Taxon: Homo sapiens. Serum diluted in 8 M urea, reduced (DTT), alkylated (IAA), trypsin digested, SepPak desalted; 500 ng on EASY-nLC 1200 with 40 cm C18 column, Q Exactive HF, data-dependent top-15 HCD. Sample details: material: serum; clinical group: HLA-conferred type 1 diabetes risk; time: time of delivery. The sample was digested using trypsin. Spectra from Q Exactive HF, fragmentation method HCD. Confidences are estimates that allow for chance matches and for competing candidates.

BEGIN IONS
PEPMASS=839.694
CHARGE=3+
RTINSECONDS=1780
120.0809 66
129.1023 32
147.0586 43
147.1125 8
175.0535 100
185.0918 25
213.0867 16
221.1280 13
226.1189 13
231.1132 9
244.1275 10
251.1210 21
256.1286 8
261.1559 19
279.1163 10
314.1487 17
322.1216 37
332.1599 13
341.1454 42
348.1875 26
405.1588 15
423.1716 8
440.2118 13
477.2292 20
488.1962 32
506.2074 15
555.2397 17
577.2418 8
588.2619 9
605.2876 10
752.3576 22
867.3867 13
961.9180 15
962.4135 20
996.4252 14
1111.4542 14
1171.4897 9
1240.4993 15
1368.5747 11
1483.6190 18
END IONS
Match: [Carbamyl]-MFTTAPDQVDKEDEDFQESNK
Probability: 0.90
Modifications: carbamylation on the N-terminus
Molecular formula: C105H157N27O43S
Theoretical neutral mass: 2516.0649 Da
Intensity explained: 85%
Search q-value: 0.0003
Protein's organism: Homo sapiens
Measured neutral mass: 2516.060 Da
Residues whose order the peaks leave open: T4-A5, P6-V9, D10-K11
Fragment annotation: y1 147.1125 | y2 261.1559 | y3 348.1875 | y4 477.2292 | y5 605.2876 | y6 752.3576 | y7 867.3867 | y8 996.4252 | y9 1111.4542 | y10 1240.4993 | y12 1483.6190 | y16++ 961.9180 | b1 175.0535 | b2 322.1216 | b3 423.1716 | y1-H2O 129.1023 | y2-NH3 244.1275 | y5-NH3 588.2619 | b3-H2O 405.1588 | b4-H2O 506.2074 | b5-H2O 577.2418 | a1 147.0586 | internal PD-CO 185.0918 | internal PD 213.0867 | internal PDQ 341.1454 | internal PDQV 440.2118 | internal DKED 488.1962 | internal PDQVD 555.2397 | imm. F 120.0809 | y16++ isotope 962.4135